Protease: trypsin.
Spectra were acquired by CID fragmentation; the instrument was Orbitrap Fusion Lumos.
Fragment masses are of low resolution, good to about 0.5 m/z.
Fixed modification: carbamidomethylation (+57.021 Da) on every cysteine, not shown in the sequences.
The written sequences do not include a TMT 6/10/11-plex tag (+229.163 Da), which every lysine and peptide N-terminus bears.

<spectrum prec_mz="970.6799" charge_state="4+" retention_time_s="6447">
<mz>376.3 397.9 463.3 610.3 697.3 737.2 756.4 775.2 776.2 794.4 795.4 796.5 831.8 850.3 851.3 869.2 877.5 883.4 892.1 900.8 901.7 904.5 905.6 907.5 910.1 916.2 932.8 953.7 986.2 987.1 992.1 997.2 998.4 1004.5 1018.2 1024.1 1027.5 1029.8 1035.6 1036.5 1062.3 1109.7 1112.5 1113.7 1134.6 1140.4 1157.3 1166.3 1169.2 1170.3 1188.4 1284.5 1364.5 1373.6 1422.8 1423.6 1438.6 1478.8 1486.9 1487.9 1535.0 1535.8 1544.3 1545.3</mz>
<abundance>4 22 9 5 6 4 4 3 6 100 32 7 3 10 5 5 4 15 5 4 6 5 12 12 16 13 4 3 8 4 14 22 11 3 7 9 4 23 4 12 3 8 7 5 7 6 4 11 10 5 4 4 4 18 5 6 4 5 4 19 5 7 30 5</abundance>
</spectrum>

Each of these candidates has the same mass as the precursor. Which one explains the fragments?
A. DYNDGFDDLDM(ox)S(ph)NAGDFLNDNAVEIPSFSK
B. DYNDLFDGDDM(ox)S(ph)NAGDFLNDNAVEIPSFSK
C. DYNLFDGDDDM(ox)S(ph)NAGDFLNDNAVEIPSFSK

B; DYNDLFDGDDM(ox)S(ph)NAGDFLNDNAVEIPSFSK. Number of matched b and y ions: 13 for A, 17 for B and 14 for C.

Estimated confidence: 99%
Interpreted peaks:
mz,ion
376.3,y1
463.3,y2
610.3,y3
697.3,y4
794.4,y5
397.9,y5^2+
907.5,y6
1036.5,y7
905.6,y14^2+
737.2,b4
850.3,b5
997.2,b6
1112.5,b7
1169.2,b8
1284.5,b9
1166.3,b18^2+
1422.8,b23^2+
1486.9,b24^2+
795.4,y5 M+1
851.3,b5 M+1
998.4,b6 M+1
1113.7,b7 M+1
1170.3,b8 M+1